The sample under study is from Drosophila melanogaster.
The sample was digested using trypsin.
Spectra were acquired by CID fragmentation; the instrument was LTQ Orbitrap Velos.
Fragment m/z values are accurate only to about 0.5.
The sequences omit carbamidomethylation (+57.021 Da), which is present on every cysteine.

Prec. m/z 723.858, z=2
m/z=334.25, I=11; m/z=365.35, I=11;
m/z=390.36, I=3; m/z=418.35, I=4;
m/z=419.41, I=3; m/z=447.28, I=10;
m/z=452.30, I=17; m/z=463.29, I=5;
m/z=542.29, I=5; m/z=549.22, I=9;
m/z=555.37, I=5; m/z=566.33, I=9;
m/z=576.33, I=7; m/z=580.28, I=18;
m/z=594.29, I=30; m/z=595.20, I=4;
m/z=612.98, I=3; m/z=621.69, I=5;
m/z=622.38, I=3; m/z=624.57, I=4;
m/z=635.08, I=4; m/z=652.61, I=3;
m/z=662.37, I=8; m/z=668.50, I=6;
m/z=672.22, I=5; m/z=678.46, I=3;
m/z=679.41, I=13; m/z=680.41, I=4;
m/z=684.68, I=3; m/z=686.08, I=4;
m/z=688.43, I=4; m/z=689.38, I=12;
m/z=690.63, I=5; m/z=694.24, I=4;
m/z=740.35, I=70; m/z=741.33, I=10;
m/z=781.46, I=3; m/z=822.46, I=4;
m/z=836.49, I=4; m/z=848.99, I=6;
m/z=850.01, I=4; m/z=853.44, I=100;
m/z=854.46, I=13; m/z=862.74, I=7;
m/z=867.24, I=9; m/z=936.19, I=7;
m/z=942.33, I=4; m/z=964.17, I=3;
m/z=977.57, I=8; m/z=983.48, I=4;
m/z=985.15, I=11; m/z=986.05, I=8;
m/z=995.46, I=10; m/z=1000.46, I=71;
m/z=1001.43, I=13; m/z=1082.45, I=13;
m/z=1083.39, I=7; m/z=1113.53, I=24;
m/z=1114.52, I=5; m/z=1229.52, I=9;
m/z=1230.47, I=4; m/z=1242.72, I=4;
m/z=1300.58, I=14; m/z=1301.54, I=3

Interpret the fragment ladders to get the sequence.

Precursor m/z 723.858, charge 2+, neutral mass 1445.701 Da.

y series, reading in from the C-terminus, initial value water plus a proton (19.018):
y 365.35: +346.33 = a gap that could be C(+57.02) + W
y 452.30: +86.95 = S
y 580.28: +127.98 = K/Q
y 740.35: +160.07 = C(+57.02)
y 853.44: +113.09 = L/I
y 1000.46: +147.02 = F
y 1113.53: +113.07 = L/I
y 1242.72: +129.19 = E
Whole peptide (MH+) minus the last y ion: 203.99 = a gap that could be F + G, or G + M(+15.99)

The b series goes from the N-terminus, and its starting value is a proton (1.007):
b 334.25: +333.24 = a gap that could be F + W, or M(+15.99) + W
b 447.28: +113.03 = L/I
b 594.29: +147.01 = F
b 995.46: +401.17 = a stretch of undetermined residues
b 1082.45: +86.99 = S
b 1229.52: +147.07 = F
b 1300.58: +71.06 = A
Difference between MH+ less water and the last b ion: 128.12 = K/Q

These singly charged ions give only part of the sequence: [203.99 Da]ELFLC(K/Q)SFA(K/Q). I and L are not distinguished.

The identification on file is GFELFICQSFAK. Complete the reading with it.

The gap of 203.99 is GF, calculated 204.090.
Peptide mass: 1445.701 Da (calculated).

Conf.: almost certain
Fragment assignments: b3 at 334.25, y3 at 365.35, b4 at 447.28, y4 at 452.30, a5 at 566.33, b5-18 at 576.33, y5 at 580.28, b5 at 594.29, b5 M+1 at 595.20, a6 at 679.41, b6-18 at 689.38, y6 at 740.35, y6 M+1 at 741.33, y7-17 at 836.49, y7 at 853.44, y7 M+1 at 854.46, b8-18 at 977.57, y8-17 at 983.48, b8 at 995.46, y8 at 1000.46, y8 M+1 at 1001.43, b9 at 1082.45, b9 M+1 at 1083.39, y9 at 1113.53, y9 M+1 at 1114.52, b10 at 1229.52, b10 M+1 at 1230.47, y10 at 1242.72, b11 at 1300.58, b11 M+1 at 1301.54